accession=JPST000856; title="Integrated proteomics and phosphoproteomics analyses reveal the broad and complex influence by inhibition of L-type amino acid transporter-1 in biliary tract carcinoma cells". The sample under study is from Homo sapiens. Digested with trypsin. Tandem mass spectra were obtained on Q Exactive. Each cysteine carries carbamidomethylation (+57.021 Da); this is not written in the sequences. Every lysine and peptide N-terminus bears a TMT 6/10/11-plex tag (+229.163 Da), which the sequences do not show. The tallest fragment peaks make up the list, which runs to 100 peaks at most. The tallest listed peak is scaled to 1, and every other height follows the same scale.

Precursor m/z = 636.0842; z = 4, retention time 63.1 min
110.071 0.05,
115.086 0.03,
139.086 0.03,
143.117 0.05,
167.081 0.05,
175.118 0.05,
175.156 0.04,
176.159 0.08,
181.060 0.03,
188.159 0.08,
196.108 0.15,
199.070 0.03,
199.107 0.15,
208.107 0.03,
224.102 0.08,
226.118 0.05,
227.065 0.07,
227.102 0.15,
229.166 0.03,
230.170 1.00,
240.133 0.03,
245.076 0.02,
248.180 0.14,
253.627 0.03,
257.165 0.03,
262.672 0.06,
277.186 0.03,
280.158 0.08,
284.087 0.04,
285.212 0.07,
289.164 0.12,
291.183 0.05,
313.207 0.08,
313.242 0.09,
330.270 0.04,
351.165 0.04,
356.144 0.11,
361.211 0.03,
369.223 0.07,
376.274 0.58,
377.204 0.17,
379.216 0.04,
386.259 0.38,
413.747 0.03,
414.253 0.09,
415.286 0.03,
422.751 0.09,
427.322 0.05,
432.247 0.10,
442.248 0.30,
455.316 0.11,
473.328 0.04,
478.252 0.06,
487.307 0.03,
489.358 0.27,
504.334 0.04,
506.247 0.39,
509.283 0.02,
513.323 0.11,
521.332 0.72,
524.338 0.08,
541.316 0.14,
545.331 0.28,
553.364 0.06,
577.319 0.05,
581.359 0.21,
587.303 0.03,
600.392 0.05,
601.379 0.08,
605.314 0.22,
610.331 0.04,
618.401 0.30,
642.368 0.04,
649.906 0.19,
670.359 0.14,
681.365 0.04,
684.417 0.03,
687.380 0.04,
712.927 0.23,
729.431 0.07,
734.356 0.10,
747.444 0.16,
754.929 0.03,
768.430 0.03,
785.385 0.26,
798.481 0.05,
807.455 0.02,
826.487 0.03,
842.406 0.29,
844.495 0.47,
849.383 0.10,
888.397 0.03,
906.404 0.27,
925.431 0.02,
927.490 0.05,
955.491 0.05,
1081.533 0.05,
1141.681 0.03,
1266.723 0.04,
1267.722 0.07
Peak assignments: 230.17 tag ion, 356.14 internal PEE, 376.27 y1, 377.20 b1, 413.75 y5-18^2+, 422.75 y5^2+, 442.25 b2-64, 478.25 a2, 489.36 y2, 506.25 b2, 541.32 b3-64, 577.32 a3, 587.30 b3-18, 600.39 y3-18, 601.38 y6^2+, 605.31 b3, 618.40 y3, 649.91 y7^2+, 670.36 b4-64, 684.42 y8-98^2+, 712.93 y9-98^2+, 729.43 y4-18, 734.36 b4, 747.44 y4, 785.39 b5-64, 826.49 y5-18, 842.41 b6-64, 844.50 y5, 849.38 b5, 888.40 b6-18, 906.40 b6, 955.49 b7-64
Candidates:
* M[+15.9949]EVEDGLGS[+79.9663]PKPEEIK - firm
Modifications: oxidation on M1 and phosphorylation on S9
Precursor mass error: +0.9 ppm
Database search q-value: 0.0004
Organism: Homo sapiens